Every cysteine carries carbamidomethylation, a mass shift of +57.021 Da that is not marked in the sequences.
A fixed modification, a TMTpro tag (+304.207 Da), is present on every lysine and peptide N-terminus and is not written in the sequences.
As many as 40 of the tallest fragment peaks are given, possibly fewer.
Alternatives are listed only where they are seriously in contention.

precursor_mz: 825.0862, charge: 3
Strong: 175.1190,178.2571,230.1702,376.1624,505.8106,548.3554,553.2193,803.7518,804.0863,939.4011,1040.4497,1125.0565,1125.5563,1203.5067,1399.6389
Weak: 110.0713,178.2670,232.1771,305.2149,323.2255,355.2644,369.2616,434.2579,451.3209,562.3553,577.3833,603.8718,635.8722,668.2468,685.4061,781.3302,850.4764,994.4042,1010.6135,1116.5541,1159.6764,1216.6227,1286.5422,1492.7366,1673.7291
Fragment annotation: 175.1190 [y1]; 553.2193 [y3]; 668.2468 [y4]; 781.3302 [y5]; 939.4011 [y7]; 1040.4497 [y8]; 1203.5067 [y9]; 369.2616 [b1^2]; 1010.6135 [b4]; 505.8106 [b4^2]; 562.3553 [b5^2]; 635.8722 [b6^2]; 376.1624 [y2-17]; 1286.5422 [y10-64]; 1399.6389 [y11-64]; 803.7518 [p-64^3]; 305.2149 [whole tag]
First choice: KGTDIM[Oxidation]YTGTLDCW[Dioxidation]R
Probability correct: 90%
Monoisotopic mass: 2472.2274 Da | Mass error: +3.8 ppm | Explained intensity: 50% | Cleavages seen: 10 of 14 | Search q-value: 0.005 | Source protein: ADP/ATP translocase 2 (Slc25a5, P51881) | Protein positions: 245-259 | Species: Mus musculus

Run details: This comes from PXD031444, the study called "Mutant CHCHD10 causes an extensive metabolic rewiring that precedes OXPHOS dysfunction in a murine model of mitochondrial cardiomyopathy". Derived from Mus musculus. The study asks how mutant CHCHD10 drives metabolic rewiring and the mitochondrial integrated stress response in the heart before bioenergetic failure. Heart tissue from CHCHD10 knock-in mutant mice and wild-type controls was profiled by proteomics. Recorded for this sample: material: heart. Peptides were produced with trypsin as the protease. How were the spectra acquired? On Orbitrap Fusion Lumos, using HCD.